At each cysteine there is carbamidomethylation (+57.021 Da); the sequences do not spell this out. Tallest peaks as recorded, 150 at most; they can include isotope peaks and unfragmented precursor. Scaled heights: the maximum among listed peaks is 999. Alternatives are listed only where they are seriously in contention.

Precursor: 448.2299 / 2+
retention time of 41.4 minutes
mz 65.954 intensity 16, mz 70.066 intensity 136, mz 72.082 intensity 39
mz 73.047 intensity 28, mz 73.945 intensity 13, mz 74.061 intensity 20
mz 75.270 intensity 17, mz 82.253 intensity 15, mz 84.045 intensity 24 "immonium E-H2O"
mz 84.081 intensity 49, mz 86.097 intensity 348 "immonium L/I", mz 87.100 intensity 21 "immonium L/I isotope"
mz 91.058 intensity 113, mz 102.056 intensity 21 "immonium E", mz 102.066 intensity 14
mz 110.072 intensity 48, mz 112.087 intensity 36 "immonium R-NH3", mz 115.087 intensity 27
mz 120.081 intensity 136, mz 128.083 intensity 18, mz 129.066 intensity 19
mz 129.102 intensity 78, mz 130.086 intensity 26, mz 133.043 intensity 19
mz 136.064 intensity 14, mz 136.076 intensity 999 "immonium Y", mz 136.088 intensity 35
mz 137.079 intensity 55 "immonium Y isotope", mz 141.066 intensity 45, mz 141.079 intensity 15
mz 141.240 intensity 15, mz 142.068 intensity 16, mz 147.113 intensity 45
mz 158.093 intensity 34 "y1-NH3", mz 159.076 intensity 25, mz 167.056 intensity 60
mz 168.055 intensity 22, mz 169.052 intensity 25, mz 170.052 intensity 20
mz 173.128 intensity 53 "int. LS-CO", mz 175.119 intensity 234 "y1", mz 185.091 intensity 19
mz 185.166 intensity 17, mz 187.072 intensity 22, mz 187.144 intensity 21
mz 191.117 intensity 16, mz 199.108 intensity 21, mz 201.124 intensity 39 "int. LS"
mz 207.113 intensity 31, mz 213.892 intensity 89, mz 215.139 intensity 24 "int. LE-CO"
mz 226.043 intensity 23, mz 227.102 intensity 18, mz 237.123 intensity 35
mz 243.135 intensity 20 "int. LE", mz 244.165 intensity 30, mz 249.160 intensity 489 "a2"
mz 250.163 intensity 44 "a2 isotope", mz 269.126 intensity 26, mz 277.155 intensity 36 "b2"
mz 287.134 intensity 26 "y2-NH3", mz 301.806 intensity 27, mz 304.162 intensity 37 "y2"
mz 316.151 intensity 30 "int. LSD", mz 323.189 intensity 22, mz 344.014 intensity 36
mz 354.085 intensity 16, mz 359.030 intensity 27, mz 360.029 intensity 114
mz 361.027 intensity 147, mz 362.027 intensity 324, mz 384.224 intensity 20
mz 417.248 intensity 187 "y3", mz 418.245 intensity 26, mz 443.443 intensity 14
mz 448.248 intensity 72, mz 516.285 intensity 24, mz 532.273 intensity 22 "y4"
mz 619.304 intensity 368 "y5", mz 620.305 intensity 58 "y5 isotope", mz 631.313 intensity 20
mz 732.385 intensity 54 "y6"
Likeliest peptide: YLSDLER
How sure: confident
Close rivals: nothing close
Elemental formula: C39H62N10O14
Theoretical neutral mass: 894.4447 Da
Share of listed intensity explained: 57%
Neutral mass: 894.445 Da
Termini: one end was not made by the enzyme
Stretches of unproven order: none

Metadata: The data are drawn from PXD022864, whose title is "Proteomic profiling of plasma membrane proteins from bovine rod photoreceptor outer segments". Organisms in this study: Bos taurus and Mus musculus. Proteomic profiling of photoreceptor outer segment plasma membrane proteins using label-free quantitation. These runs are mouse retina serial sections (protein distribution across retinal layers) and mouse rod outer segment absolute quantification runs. Sample conditions: material: retina serial section; section number: 1. Digestion was done with trypsin. Tandem mass spectra were obtained on Q Exactive HF by means of HCD fragmentation.